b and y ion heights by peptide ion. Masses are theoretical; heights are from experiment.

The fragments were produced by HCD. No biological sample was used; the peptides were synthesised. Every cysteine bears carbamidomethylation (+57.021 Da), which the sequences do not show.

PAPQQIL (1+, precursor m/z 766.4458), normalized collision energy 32
132.102 9 y1
169.097 11 b2
245.186 3 y2
266.150 4 b3
373.245 18 y3
394.208 21 b4
501.303 4 y4
522.267 36 b5
598.356 100 y5
635.351 28 b6
669.393 10 y6

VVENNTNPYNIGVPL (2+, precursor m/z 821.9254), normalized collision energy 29
199.144 2 b2
229.155 100 y2
657.320 2 b6
771.363 6 b7
1031.479 1 b9
1145.522 3 b10
1258.606 3 b11
1315.628 3 b12
1414.696 4 b13

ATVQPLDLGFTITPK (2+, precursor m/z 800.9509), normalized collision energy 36
147.113 15 y1
173.092 56 b2
244.166 100 y2
272.160 15 b3
345.213 54 y3
400.219 8 b4
458.297 11 y4
496.277 19 y9++
497.272 4 b5
559.345 26 y5
601.345 8 y11++
706.413 12 y6
725.383 1 b7
763.435 38 y7
876.519 28 y8
991.546 24 y9
1104.630 12 y10
1201.683 72 y11

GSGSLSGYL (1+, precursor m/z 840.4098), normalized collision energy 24
132.102 8 y1
402.198 25 b5
439.219 21 y4
489.230 30 b6
546.252 17 b7
552.303 48 y5
709.315 100 b8

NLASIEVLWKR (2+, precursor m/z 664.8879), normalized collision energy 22
175.119 21 y1
228.134 100 b2
299.171 56 b3
303.214 15 y2
386.203 22 b4
489.293 31 y3
499.287 6 b5
515.806 25 y8++
551.324 100 y9++
602.377 24 y4
607.866 22 y10++
628.330 10 b6
701.446 30 y5
727.398 10 b7
830.488 55 y6
840.483 10 b8
943.572 26 y7
1026.562 5 b9
1030.604 75 y8
1101.641 76 y9
1154.657 2 b10

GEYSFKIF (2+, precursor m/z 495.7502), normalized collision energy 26
166.086 66 y1
187.071 96 b2
279.170 13 y2
350.135 15 b3
402.718 70 y6++
407.265 25 y3
554.334 38 y4
641.366 100 y5
804.429 87 y6
825.414 64 b7

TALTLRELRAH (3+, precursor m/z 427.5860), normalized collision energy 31
156.077 18 y1
173.092 15 b2
227.114 4 y2
248.653 1 y4++
447.767 4 y7++
498.291 28 y8++
554.833 100 y9++
590.352 47 y10++
625.342 1 y5

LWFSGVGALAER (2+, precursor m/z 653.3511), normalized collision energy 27
175.119 3 y1
300.171 72 b2
304.162 2 y2
375.199 5 y3
447.239 7 b3
488.283 5 y4
503.769 3 y10++
534.271 3 b4
559.320 5 y5
591.293 2 b5
596.809 4 y11++
616.341 40 y6
690.361 4 b6
715.410 10 y7
772.431 27 y8
818.420 2 b8
859.463 54 y9
1006.532 100 y10
1192.611 2 y11

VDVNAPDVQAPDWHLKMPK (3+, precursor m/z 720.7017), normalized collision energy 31
147.113 25 y1
215.103 75 b2
244.166 68 y2
314.171 14 b3
375.206 27 y3
428.214 13 b4
499.251 21 b5
503.301 7 y4
576.305 15 y9++
611.824 6 y10++
616.385 7 y5
725.387 32 y12++
753.444 6 y6
782.901 15 y13++
831.427 100 y14++
866.946 18 y15++
893.450 20 b16++
923.967 17 y16++
939.523 20 y7
1031.015 6 y18++
1151.603 58 y9
1222.640 31 y10
1350.699 6 y11

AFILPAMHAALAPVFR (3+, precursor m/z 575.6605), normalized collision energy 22
219.113 21 b2
332.197 22 b3
445.281 6 b4
491.285 1 y9++
518.309 4 y4
556.805 1 y10++
589.346 3 y5
592.324 2 y11++
640.850 100 y12++
697.392 53 y13++
702.430 2 y6
753.934 66 y14++
773.467 2 y7
844.504 2 y8
981.563 1 y9

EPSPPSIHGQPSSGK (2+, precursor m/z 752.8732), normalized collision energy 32
147.113 8 y1
204.134 11 y2
227.103 6 b2
291.166 12 y3
314.135 20 b3
378.198 6 y4
475.251 49 y5
499.257 2 y10++
547.783 17 y11++
596.309 100 y12++
603.310 3 y6
639.826 11 y13++
660.331 23 y7
688.352 5 y14++
797.390 29 y8
902.437 2 b9
910.474 7 y9
997.506 9 y10
1030.495 3 b10
1094.559 26 y11
1191.612 17 y12
1278.644 10 y13